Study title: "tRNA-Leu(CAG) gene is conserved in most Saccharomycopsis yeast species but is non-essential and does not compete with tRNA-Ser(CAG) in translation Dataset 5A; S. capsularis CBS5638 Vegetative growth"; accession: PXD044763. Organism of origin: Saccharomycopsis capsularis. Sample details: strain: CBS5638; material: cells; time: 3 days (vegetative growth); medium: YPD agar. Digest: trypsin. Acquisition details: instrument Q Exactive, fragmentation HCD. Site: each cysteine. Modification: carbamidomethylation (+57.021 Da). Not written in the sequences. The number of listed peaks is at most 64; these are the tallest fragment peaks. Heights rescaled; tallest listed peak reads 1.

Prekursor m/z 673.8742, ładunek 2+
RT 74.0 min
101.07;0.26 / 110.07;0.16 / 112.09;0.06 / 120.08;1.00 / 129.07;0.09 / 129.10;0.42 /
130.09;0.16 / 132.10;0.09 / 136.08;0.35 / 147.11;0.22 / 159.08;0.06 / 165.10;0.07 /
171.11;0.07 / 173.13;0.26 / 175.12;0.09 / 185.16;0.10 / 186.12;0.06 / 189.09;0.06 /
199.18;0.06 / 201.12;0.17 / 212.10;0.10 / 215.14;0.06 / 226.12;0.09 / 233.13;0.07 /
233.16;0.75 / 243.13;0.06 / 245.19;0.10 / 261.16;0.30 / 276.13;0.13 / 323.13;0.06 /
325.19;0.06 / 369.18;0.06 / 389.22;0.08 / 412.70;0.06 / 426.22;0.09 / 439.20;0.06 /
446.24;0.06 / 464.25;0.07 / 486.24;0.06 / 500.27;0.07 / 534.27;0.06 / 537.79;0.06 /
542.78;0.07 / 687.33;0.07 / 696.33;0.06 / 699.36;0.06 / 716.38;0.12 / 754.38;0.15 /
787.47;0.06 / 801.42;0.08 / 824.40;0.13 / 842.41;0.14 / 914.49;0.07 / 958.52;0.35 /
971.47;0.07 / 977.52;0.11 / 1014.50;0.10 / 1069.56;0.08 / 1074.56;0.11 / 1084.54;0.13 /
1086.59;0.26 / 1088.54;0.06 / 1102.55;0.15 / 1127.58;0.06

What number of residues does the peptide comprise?
The peptide has 12 residues.

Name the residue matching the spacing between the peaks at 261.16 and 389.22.
The residue mass of glutamine (Q) is 128.06, which matches the gap of 128.06.

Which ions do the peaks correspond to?
101.07  Q immonium
112.09  R-NH3 immonium
120.08  F immonium
132.10  y1
173.13  int SI-CO
189.09  int TS
201.12  int SI
233.16  a2
245.19  y2
261.16  b2
276.13  int FQ
389.22  b3
446.24  b4
500.27  int PTTSI
542.78  b10-H2O++
699.36  b6-NH3
716.38  b6
787.47  y7
914.49  b8
958.52  y9
1069.56  y10-NH3
1084.54  b10-H2O
1086.59  y10
1102.55  b10

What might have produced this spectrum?
IFQGNRPTTSIL
Posterior probability: 0.99

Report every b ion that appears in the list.
b2, b3, b4, b6, b8 and b10.

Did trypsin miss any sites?
No missed sites.